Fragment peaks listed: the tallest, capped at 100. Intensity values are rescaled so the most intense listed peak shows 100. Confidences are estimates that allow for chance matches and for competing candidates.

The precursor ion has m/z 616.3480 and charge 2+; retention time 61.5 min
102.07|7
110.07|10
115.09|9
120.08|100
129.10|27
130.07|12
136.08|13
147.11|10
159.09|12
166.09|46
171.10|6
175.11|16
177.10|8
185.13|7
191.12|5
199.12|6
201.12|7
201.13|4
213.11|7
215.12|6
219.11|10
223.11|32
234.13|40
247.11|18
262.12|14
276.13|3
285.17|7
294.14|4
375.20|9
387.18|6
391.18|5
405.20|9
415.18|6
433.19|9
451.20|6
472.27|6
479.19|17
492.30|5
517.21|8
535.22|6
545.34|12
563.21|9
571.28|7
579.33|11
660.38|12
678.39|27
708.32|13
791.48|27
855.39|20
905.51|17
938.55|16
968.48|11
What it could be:
- LGAIHSVIFAGF | firm, 99%
PTMs: none; Precursor error: +4.3 ppm; Cleavages seen: 6 of 11; Neutral mass: 1230.681 Da; Peptide ends: one end was not made by the enzyme
Ions assigned: 110.07 H immonium; 120.08 F immonium; 166.09 y1; 191.12 internal FA-CO; 219.11 internal FA; 223.11 y2; 276.13 y3-H2O; 294.14 y3; 492.30 b5; 660.38 b7-H2O; 678.39 b7; 791.48 b8; 938.55 b9

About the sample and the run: Proteolytic enzyme: trypsin.